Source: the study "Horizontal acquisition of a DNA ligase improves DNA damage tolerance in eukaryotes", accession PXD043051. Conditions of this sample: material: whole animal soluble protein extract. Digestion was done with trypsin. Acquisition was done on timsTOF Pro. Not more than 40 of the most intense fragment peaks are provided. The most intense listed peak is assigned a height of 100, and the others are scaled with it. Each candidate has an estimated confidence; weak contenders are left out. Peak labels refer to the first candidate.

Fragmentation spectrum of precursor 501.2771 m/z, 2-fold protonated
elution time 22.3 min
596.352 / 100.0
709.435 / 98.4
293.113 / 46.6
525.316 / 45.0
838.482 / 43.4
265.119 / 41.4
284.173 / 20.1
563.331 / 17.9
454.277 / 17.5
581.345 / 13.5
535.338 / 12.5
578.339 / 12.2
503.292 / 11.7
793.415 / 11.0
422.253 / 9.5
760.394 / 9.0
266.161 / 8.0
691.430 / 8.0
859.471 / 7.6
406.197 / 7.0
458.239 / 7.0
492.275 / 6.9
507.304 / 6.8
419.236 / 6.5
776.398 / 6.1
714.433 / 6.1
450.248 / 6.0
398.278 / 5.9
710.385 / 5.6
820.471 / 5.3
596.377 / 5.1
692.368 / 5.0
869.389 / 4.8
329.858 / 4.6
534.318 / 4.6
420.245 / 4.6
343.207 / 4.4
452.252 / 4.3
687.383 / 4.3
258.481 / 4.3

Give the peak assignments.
{"265.119": "a2", "266.161": "y2-H2O", "284.173": "y2", "293.113": "b2", "406.197": "b3", "454.277": "y4", "492.275": "prec-H2O 2+", "525.316": "y5", "596.352": "y6", "709.435": "y7", "820.471": "y8-H2O", "838.482": "y8"}

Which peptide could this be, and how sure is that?
YEIAAGLHK
Match confidence: confident, 99%
Not ruled out: none close

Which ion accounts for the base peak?
m/z 596.352 = y6; the last 6 residues (AAGLHK), charge 1+.

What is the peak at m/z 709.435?
Peak at m/z 709.435, assigned y7: the last 7 residues (IAAGLHK), charge 1+.